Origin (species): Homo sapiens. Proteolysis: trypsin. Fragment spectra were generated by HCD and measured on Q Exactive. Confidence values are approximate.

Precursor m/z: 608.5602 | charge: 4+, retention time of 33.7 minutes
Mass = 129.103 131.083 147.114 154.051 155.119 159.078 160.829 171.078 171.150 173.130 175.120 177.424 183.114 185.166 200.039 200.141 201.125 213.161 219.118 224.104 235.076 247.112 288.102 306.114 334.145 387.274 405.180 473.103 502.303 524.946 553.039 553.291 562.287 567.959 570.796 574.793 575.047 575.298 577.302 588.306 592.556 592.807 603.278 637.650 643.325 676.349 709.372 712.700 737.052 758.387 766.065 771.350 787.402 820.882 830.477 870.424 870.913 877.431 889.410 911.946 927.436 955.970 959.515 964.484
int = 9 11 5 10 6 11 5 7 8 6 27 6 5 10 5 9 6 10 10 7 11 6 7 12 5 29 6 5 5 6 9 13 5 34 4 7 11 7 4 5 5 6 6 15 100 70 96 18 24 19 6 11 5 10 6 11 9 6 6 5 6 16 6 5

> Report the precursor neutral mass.
2430.212 Da, the result of (m/z minus 1.00728) times 4.

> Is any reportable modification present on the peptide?
Yes. Modification list: oxidation on M3.

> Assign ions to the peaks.
175.120: y1 +R; 387.274: y3 +LV; 502.303: y4 +D; 830.477: y7 +TNL; 959.515: y8 +E; 524.946: y13^3+; 567.959: y14^3+ +E; 964.484: y16^2+ +PE; 643.325: y16^3+; 676.349: y17^3+ +V; 709.372: y18^3+ +V; 758.387: y19^3+ +M[Oxidation]; 787.402: y20^3+ +S; 159.078: b2 +AS; 306.114: b3 +M[Oxidation]; 405.180: b4 +V; 955.970: y16-17^2+; 288.102: b3-18; 131.083: a2; 592.556: p-64^4+; 185.166: int LV-28; 213.161: int LV; 219.118: int M[Oxidation]V-28; 235.076: int SM[Oxidation]; 247.112: int M[Oxidation]V; 334.145: int SM[Oxidation]V; 592.807: p-64^4+ iso1

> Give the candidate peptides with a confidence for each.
{"ASM[Oxidation]VVPEEREGRDETNLDLVR": 0.99}

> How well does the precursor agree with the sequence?
The m/z should be 608.5525 in theory, so the error is +12.6 ppm.